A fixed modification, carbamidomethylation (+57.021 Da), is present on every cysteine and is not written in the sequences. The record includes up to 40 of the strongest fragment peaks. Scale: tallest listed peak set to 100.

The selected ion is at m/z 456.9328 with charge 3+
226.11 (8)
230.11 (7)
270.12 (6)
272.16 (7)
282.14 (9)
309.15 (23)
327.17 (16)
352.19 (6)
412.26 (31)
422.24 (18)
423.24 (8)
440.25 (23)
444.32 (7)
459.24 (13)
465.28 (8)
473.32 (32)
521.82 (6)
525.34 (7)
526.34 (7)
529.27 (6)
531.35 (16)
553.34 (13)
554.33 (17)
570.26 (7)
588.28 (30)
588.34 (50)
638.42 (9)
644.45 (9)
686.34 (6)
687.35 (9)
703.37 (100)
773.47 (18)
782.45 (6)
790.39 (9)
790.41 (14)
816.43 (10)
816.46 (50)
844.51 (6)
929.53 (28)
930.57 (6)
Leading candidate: PGATLLLDDGKLR, probability 99%
Mods: none; Chemical formula: C60H105N17O19; Theoretical neutral mass: 1367.7773 Da; Mass error: -0.5 ppm; Share of listed intensity explained: 63%; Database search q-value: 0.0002; Protein match: Pyruvate kinase (CCNA_02130, A0A0H3C915); Location: 120-132
Peak labels: 473.32: y4 | 588.34: y5 | 703.37: y6 | 352.19: y6++ | 816.46: y7 | 929.53: y8 | 465.28: y8++ | 521.82: y9++ | 327.17: b4 | 440.25: b5 | 553.34: b6 | 686.34: y6-NH3 | 309.15: b4-H2O | 422.24: b5-H2O | 412.26: a5 | 525.34: a6

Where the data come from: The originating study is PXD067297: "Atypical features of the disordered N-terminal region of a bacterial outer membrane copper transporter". Sample source (organism): Caulobacter vibrioides NA1000. The sample: strain: NA1000; medium: PYE. The protein sample was treated with trypsin for digestion. The spectra were recorded on timsTOF Pro.